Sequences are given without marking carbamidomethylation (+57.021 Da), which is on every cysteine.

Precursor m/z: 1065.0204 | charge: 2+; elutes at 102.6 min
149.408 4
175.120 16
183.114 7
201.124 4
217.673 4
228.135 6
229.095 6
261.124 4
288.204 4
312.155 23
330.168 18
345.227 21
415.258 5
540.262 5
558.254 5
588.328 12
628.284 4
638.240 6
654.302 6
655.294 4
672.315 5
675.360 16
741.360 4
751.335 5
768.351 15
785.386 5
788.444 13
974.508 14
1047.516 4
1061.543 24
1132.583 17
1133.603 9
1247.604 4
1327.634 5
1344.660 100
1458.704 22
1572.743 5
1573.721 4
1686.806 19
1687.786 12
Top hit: ISEINNNPDASGELSGWGLR (confident, 99%)
Precursor mass error: +3.6 ppm | Share of listed intensity explained: 81% | Bond coverage: 16 of 19 | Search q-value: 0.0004 | Neutral mass: 2128.026 Da | Peptide ends: one end was not made by the enzyme | Order not fixed by the main ion series: I1-S2, G12-E13, G16-W17
Peak identities: y1 175.120, y2 288.204, y3 345.227, y5 588.328, y6 675.360, y7 788.444, y9 974.508, y10 1061.543, y11 1132.583, y12 1247.604, y13 1344.660, y14 1458.704, y15 1572.743, y16 1686.806, b2 201.124, b3 330.168, b7 785.386, y13-NH3 1327.634, b2-H2O 183.114, b3-H2O 312.155, b7-NH3 768.351, internal IN 228.135, internal NN 229.095

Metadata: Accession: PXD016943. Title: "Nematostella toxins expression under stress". Species: Nematostella vectensis. Sample details: material: whole polyps (3 females pooled); strain: North Carolina population; treatment: control (20 °C, normal conditions). Proteolytic enzyme: trypsin. Acquisition: HCD on Q Exactive.